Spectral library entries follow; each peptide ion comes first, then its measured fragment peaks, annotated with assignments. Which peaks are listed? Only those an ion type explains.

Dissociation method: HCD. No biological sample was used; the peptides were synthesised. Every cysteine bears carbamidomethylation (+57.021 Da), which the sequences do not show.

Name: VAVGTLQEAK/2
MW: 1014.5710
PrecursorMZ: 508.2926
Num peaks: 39
129.102 3 y1-H2O
130.086 2 y1-NH3
143.118 54 a2
147.113 4 y1
157.097 4 internal VG
171.113 75 b2
218.150 7 y2
228.134 1 internal AVG
242.150 2 internal LQ
258.109 2 internal QE
258.145 2 internal VGT
270.180 5 b3
327.202 1 b4
329.145 2 internal QEA
329.183 6 y3-H2O
336.189 3 y6-H2O^2
343.195 1 internal TLQ
345.194 1 y6^2
347.194 7 y3
364.700 4 y7-H2O^2
371.192 2 internal LQE
400.218 1 internal GTLQ
414.234 16 y8-H2O^2
423.240 7 y8^2
449.756 2 y9-H2O^2
457.241 3 y4-H2O
458.224 4 y4-NH3
472.243 1 internal TLQE
475.250 10 y4
499.287 2 precursor-H2O^2
570.327 1 y5-H2O
588.335 15 y5
689.383 17 y6
728.394 11 y7-H2O
746.404 100 y7
827.456 7 y8-H2O
845.473 73 y8
898.507 3 y9-H2O
916.510 32 y9
How sure: firm

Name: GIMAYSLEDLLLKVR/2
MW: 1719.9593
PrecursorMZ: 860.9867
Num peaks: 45
104.053 11 immonium M
136.076 3 immonium Y
143.118 12 a2
171.113 12 b2
175.119 14 y1
203.085 5 internal MA
274.188 16 y2
302.153 59 b3
345.196 11 a4
366.147 3 internal MAY
373.191 53 b4
402.282 26 y3
508.260 17 a5
515.367 23 y4
536.254 16 b5
593.365 12 y10^2
595.291 6 a6
623.286 10 b6
628.450 15 y5
674.895 34 y11^2
708.377 3 a7
710.415 49 y12^2
718.358 5 b7-H2O
736.370 5 b7
741.536 26 y6
766.924 4 y13-H2O^2
775.935 86 y13^2
851.982 25 precursor-H2O^2
856.562 33 y7
865.418 3 b8
967.595 2 y8-H2O
980.445 6 b9
985.605 60 y8
1075.519 2 b10-H2O
1093.529 6 b10
1098.688 42 y9
1167.714 5 y10-H2O
1185.720 100 y10
1206.615 6 b11
1319.699 3 b12
1330.771 3 y11-H2O
1348.785 60 y11
1419.823 27 y12
1546.854 6 b14
1550.858 8 y13
How sure: firm

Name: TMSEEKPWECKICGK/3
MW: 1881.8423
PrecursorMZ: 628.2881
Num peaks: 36
129.102 100 y1-H2O
130.087 3 y1-NH3
133.043 3 immonium C(cam)
147.113 6 y1
159.091 3 immonium W
186.124 3 y2-H2O
204.135 12 y2
205.101 90 a2
233.096 16 b2
302.118 3 b3-H2O
347.136 4 y3-NH3
364.165 37 y3
383.193 3 y6^2
402.219 5 internal CKI
413.183 12 internal PWE
418.177 4 internal ECK
477.248 14 y4
540.752 3 y8^2
541.275 3 internal EKPW
573.211 9 internal PWEC
589.278 20 y9^2
605.345 8 y5
644.814 3 y10-NH3^2
653.326 9 y10^2
701.308 21 internal PWECK
708.848 3 y11-H2O^2
717.846 4 y11^2
748.346 3 y6-NH3
765.374 15 y6
814.393 14 internal PWECKI
825.884 13 y13^2
876.409 3 y7-H2O
894.418 13 y7
1080.499 8 y8
1159.546 4 y9-H2O
1177.551 49 y9
How sure: firm

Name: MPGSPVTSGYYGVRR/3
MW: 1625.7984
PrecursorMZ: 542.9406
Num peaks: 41
104.053 4 immonium M
127.087 2 internal PG-CO
136.076 3 immonium Y
155.082 10 internal PG
169.134 5 internal PV-CO
175.119 7 y1
197.129 3 internal PV
201.106 6 a2
224.103 3 internal PGS-H2O
229.101 4 b2
242.114 17 internal PGS
286.122 4 b3
298.177 1 internal PVT
345.159 4 a4
355.144 2 b4-H2O
373.155 5 b4
435.733 2 y7^2
447.901 1 y12^3
470.285 2 y4-NH3
479.250 4 y8^2
499.261 53 y14^3
529.774 19 y9^2
536.938 1 precursor-H2O^3
537.270 2 precursor-NH3^3
579.308 10 y10^2
618.830 2 y11-H2O^2
619.323 6 y11-NH3^2
627.834 95 y11^2
633.352 2 y5-NH3
662.345 3 y12-H2O^2
671.351 27 y12^2
690.856 6 y13-H2O^2
699.861 100 y13^2
739.383 6 y14-H2O^2
739.879 8 y14-NH3^2
748.388 97 y14^2
853.438 1 y7-NH3
940.464 2 y8-NH3
957.496 1 y8
1041.515 3 y9-NH3
1058.540 1 y9
How sure: firm